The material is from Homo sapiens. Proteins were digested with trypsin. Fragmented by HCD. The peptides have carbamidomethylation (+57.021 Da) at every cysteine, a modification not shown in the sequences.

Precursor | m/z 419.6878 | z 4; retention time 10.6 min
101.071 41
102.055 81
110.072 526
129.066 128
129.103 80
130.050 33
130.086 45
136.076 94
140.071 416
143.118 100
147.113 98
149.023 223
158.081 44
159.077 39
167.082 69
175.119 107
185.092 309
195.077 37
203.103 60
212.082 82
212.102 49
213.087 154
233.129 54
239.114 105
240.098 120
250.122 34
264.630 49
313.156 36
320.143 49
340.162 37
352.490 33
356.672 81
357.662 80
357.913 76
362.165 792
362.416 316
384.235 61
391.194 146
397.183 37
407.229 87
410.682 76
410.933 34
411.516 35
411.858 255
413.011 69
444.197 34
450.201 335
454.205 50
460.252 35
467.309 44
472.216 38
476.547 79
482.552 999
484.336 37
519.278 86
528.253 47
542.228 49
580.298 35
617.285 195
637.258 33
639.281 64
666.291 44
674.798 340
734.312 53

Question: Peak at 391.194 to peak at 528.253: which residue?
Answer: Between the peaks lies a gap of 137.059, matching histidine (H), for which the residue mass is 137.059.

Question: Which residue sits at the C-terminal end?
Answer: R = arginine.

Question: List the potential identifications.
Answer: {"ETPDSYRDSPHSER": "very high, 99%"}

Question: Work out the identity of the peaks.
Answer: a1 = 102.06, immonium H = 110.07, immonium Y = 136.08, internal SP-H2O = 167.08, y1 = 175.12, internal SP = 185.09, a2 = 203.10, b2-H2O = 213.09, y4²⁺ = 264.63, y5²⁺ = 313.16, y6²⁺ = 356.67, y12⁴⁺ = 362.17, y12⁴⁺ M+1 = 362.42, y3 = 391.19, y10³⁺ = 411.86, y11³⁺ = 450.20, y12³⁺ = 482.55, y4 = 528.25, y10²⁺ = 617.29, y11-NH3²⁺ = 666.29, y11²⁺ = 674.80, internal PDSYRD = 734.31